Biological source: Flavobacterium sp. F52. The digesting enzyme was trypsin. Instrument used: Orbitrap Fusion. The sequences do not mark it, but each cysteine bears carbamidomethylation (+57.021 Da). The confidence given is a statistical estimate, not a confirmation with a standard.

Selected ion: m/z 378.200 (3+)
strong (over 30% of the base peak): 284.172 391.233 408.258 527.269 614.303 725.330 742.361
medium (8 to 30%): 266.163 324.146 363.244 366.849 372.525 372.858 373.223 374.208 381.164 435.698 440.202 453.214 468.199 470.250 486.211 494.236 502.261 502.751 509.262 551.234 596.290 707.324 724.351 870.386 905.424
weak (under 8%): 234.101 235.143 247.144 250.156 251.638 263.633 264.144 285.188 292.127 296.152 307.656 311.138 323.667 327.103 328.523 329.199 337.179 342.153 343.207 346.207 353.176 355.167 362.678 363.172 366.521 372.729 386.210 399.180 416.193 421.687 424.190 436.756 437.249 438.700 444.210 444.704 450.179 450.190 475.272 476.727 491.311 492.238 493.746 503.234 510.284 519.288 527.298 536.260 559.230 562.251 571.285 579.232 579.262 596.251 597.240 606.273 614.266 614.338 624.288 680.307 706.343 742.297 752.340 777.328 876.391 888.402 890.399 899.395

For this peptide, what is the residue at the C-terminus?
Lysine, written K.

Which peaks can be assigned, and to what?
284.172: y2, 470.250: y3, 527.269: y4, 264.144: y4++, 614.303: y5, 307.656: y5++, 742.361: y6, 905.424: y7, 453.214: y7++, 502.751: y8++, 391.233: b3, 519.288: b4, 493.746: b8++, 266.163: y2-H2O, 509.262: y4-H2O, 596.290: y5-H2O, 724.351: y6-H2O, 725.330: y6-NH3, 362.678: y6-H2O++, 363.172: y6-NH3++, 888.402: y7-NH3, 444.210: y7-H2O++, 444.704: y7-NH3++, 494.236: y8-NH3++, 373.223: b3-H2O, 374.208: b3-NH3, 502.261: b4-NH3, 251.638: b4-NH3++, 323.667: b6-NH3++, 372.525: prec-NH3+++, 292.127: internal YQ, 296.152: internal WH-CO, 324.146: internal WH, 381.164: internal GWH, 468.199: internal SGWH

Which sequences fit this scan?
KVYQSGWHK
Est. probability: 99%

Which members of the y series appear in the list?
y2, y3, y4, y5, y6, y7 and y8.